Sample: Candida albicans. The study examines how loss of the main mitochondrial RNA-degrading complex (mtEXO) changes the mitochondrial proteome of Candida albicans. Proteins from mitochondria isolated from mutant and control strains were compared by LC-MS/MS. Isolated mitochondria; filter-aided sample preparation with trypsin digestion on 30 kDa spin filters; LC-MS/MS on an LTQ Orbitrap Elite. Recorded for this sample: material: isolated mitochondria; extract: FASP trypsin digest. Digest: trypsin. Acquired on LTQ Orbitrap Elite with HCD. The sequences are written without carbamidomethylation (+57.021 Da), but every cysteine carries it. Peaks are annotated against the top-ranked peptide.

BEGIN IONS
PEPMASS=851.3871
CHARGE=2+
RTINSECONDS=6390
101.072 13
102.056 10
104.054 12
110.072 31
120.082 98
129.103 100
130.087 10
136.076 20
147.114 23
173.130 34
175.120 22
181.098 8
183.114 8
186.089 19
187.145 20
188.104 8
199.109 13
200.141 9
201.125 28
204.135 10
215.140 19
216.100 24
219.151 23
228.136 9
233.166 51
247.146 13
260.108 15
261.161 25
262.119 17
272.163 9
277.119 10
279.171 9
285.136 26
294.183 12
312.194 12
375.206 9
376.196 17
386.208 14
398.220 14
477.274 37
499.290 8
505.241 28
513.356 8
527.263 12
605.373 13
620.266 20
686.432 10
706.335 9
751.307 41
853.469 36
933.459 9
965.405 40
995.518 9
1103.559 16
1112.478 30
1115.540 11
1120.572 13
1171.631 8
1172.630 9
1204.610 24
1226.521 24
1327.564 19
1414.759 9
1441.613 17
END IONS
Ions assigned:
  175.120 y1
  376.196 y3
  505.241 y4
  620.266 y5
  751.307 y6
  965.405 y8
  1112.478 y9
  1226.521 y10
  1327.564 y11
  1441.613 y12
  261.161 b2
  375.206 b3
  933.459 b8-H2O
  233.166 a2
  102.056 imm. E
  104.054 imm. M
  120.082 imm. F
Proposed peptide: LFNTNFDVMDESNR
Confidence in the match: 99%
Modified residues: none | Monoisotopic mass: 1700.7464 Da | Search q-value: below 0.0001 | Taxon: Candida albicans | Order not shown by the fragments: L1-F2, D7-V8, S12-N13